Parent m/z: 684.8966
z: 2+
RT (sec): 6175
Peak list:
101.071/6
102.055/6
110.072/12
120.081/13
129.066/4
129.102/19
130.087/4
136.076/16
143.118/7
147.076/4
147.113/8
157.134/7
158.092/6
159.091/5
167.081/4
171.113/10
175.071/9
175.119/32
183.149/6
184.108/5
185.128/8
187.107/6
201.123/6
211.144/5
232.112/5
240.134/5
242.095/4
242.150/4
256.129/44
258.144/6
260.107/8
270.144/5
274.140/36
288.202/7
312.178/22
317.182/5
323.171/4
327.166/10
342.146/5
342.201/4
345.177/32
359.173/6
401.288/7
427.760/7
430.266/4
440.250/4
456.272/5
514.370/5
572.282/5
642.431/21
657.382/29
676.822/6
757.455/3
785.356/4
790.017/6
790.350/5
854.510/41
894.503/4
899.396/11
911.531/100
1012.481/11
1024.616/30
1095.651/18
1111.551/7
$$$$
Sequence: SSVALGPDQILLR [high]
Molecular formula: C60H105N17O19; Explained intensity: 65%; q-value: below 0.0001; Species: Mus musculus
Matched peaks:
  911.53 y8
  256.13 b3-H2O
  854.51 y7
  274.14 b3
  345.18 b4
  175.12 y1
  1024.62 y9
  642.43 y5
  1095.65 y10
  171.11 internal VA
  327.17 b4-H2O
  175.07 b2
  185.13 internal AL
  401.29 y3
  143.12 internal VA-CO
  157.13 internal AL-CO
  288.20 y2
  427.76 y7(2+)
  101.07 imm(Q)
  187.11 internal SV
  258.14 internal SVA
  158.09 y1-NH3
  514.37 y4
  456.27 y8(2+)
  240.13 internal SVA-H2O
  317.18 a4
  242.15 internal QI
  440.25 b5-H2O
  894.50 y8-NH3
  147.08 a2
  757.46 y6

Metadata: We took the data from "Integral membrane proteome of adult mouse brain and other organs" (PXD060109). Organism: Mus musculus. Conditions of this sample: genotype: wild type; material: forebrain; extract: integral membrane fraction (carbonate-extracted); time: adult. Protease for the digest: trypsin.